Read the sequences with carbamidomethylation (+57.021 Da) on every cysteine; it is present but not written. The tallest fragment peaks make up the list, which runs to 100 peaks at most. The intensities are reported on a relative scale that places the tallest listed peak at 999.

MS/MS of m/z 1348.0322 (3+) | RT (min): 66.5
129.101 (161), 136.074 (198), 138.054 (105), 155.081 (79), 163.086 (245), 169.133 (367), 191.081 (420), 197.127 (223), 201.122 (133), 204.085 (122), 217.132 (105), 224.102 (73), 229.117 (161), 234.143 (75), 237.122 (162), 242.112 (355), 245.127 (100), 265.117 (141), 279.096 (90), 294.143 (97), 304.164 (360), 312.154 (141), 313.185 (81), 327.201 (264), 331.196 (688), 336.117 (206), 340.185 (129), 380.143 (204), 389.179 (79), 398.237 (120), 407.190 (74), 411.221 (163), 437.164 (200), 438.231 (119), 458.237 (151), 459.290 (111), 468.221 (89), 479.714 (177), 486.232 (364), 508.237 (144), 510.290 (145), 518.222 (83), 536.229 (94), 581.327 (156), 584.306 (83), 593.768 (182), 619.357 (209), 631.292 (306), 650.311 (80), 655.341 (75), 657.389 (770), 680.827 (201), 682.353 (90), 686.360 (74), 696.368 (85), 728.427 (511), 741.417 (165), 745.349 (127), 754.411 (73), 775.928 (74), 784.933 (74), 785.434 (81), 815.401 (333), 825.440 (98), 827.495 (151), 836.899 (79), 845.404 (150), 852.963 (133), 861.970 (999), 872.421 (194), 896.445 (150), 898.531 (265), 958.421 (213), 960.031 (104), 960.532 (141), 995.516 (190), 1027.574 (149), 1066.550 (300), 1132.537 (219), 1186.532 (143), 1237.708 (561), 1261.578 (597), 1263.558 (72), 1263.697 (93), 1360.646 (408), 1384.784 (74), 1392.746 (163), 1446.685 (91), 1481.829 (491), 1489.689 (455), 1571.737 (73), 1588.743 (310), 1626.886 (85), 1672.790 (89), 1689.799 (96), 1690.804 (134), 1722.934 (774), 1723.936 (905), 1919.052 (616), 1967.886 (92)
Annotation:
y2 +SK 234.14
y3 +P 331.20
y4 +K 459.29
y6 +PT 657.39
y7 +A 728.43
y8 +V 827.50
y9 +A 898.53
y10 +E 1027.57
y12 +PL 1237.71
y12²⁺ 619.36
y13 +F 1384.78
y14 +P 1481.83
y14²⁺ 741.42
y15²⁺ +S 784.93
y17 +PG 1722.93
y17²⁺ 861.97
y19 +PV 1919.05
y19²⁺ 960.03
b1 +[+43.0058]-F 191.08
b2 +L 304.16
b5 +PRE 686.36
b6 +E 815.40
b7 +G 872.42
b9 +PY 1132.54
b10 +E 1261.58
b10²⁺ 631.29
b11 +V 1360.65
b11²⁺ 680.83
b12 +E 1489.69
b12²⁺ 745.35
b13 +V 1588.74
b14 +T 1689.80
b14²⁺ 845.40
b16 +YD 1967.89
y1-H2O 129.10
y3-H2O 313.19
y15-H2O²⁺ 775.93
y17-H2O²⁺ 852.96
b13-NH3 1571.74
b14-NH3 1672.79
b14-NH3²⁺ 836.90
a1 163.09
int(GP) 155.08
int(VP-CO) 169.13
int(VP) 197.13
int(VT) 201.12
int(PF-CO) 217.13
int(PGS-H2O) 224.10
int(EV) 229.12
int(TY-CO) 237.12
int(PGS) 242.11
int(PF) 245.13
int(TY) 265.12
int(YD) 279.10
int(PTK) 327.20
int(YDG) 336.12
int(PLE) 340.19
int(TYD) 380.14
int(GSPF) 389.18
int(APTK) 398.24
int(PLEA) 411.22
int(TYDG) 437.16
int(PVPGS) 438.23
int(PGSPF) 486.23
int(PLEAV) 510.29
int(PLEAVA) 581.33
int(PFPLE) 584.31
int(PFPLEA) 655.34
imm Y 136.07
y15²⁺ M+1 785.43
y19²⁺ M+1 960.53
b14 M+1 1690.80
y17 M+1 1723.94
Candidate sequences:
- [+43.0058]-FLPREEGPYEVEVTYDGVPVPGSPFPLEAVAPTKPSK - 0.90
Modifications: carbamylation on the N-terminus
Molecular formula: C187H281N43O57
Theoretical neutral mass: 4041.0411 Da
Matched intensity: 84%
Bonds covered: 26 of 36
From protein: Filamin-A (FLNA, P21333)
Taxon: Homo sapiens
Neutral mass: 4041.075 Da
Residues the ladder does not order: P3-E5, P8-Y9, Y15-D16, G17-V18, P19-V20, P21-G22, P26-L27, P32-T33, S36-K37

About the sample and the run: The sample derives from Homo sapiens. The digest was prepared with trypsin. The spectra were recorded with HCD fragmentation.